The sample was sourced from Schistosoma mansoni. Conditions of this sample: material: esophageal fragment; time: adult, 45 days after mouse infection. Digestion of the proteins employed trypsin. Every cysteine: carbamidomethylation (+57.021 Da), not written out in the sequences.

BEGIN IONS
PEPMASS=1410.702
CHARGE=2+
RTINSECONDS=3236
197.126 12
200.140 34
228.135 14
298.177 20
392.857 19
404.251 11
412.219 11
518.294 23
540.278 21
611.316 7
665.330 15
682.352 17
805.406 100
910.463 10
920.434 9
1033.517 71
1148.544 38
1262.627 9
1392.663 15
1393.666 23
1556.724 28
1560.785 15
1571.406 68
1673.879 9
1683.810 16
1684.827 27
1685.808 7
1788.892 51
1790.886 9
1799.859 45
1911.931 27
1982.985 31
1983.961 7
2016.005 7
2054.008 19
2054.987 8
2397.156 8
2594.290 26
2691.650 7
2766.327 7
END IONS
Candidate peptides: {"NIPVTNQAAIDKYMIDLDGTENKEK": "very likely"}
Chemical formula: C121H198N32O43S; Calculated mass: 2819.4011 Da; Explained intensity: 59%; Backbone bonds with an ion: 13 of 24; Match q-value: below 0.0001; Source protein: Enolase (ENO, Q27877); Protein positions: 81-105; Organism: Schistosoma mansoni; Measured neutral mass: 2819.389 Da; Stretches of unproven order: N1-I2, P3-V4, T5-Q7, I10-D11, K12-Y13, M14-I15, G19-E21, K23-K25
Peak annotations: y7 805.41, y9 1033.52, y10 1148.54, a2 200.14, y17 1982.99, y16 1911.93, y14 13C 1684.83, y4 518.29, y12 13C 1393.67, PVTNQ internal 540.28, PVT internal 298.18, y18 2054.01, y14 1683.81, y12 1392.66, b2 228.14, y3 404.25, PVTN internal 412.22, y8 920.43, y21 2397.16, b18 2016.01, PVTNQA internal 611.32